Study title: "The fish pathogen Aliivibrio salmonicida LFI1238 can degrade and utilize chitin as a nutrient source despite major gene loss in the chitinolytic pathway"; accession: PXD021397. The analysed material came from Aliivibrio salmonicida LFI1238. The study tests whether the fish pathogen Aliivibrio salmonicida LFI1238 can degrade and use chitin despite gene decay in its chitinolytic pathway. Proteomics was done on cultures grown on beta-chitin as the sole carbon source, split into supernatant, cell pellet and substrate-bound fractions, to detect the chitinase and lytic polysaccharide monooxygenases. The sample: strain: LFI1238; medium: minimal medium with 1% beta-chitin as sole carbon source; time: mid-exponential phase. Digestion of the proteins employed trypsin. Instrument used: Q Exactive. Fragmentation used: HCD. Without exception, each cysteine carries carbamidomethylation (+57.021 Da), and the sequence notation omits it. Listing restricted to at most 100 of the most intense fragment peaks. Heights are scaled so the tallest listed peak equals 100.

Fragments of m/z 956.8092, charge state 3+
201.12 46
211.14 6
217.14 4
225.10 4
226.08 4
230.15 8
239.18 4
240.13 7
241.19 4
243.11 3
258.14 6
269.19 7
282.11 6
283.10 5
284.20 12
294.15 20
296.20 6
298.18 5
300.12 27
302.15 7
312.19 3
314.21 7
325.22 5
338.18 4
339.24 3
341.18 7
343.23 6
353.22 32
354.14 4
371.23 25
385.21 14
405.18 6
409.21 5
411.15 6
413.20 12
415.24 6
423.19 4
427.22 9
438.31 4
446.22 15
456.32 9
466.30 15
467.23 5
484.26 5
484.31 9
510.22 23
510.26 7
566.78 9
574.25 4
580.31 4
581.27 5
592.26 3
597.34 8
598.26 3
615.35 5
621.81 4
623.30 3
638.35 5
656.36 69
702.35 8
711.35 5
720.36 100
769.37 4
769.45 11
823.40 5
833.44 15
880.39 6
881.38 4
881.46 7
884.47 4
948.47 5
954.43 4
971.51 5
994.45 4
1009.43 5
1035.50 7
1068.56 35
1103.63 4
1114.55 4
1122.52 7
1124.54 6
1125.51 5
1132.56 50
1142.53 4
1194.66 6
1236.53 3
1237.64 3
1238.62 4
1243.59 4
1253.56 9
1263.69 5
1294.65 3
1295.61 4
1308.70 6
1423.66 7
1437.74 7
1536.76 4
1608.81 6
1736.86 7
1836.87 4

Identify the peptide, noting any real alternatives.
- SIIGLMIESHLNEGNQPSDIPLSEM[Oxidation]K | 0.99

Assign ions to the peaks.
294.15: y2; 423.19: y3; 510.22: y4; 720.36: y6; 833.44: y7; 948.47: y8; 1035.50: y9; 1132.56: y10; 566.78: y10 2+; 201.12: b2; 314.21: b3; 371.23: b4; 484.31: b5; 615.35: b6; 1194.66: b11; 1308.70: b12; 1437.74: b13; 1608.81: b15; 1736.86: b16; 230.15: y2-CH4SO; 405.18: y3-H2O; 446.22: y4-CH4SO; 656.36: y6-CH4SO; 702.35: y6-H2O; 769.45: y7-CH4SO; 884.47: y8-CH4SO; 971.51: y9-CH4SO; 1068.56: y10-CH4SO; 1114.55: y10-H2O; 1243.59: y11-NH3; 621.81: y11-H2O 2+; 296.20: b3-H2O; 353.22: b4-H2O; 466.30: b5-H2O; 597.34: b6-H2O; 343.23: a4; 456.32: a5; 211.14: int(IP); 225.10: int(SH); 243.11: int(NQ); 282.11: int(PSD-H2O); 284.20: int(IIG); 298.18: int(PLS); 300.12: int(PSD); 302.15: int(GLM); 338.18: int(SHL); 354.14: int(ESH); 413.20: int(PSDI); 415.24: int(IGLM); 427.22: int(PLSE); 467.23: int(IESH); 510.26: int(PSDIP); 574.25: int(PLSEM[Oxidation])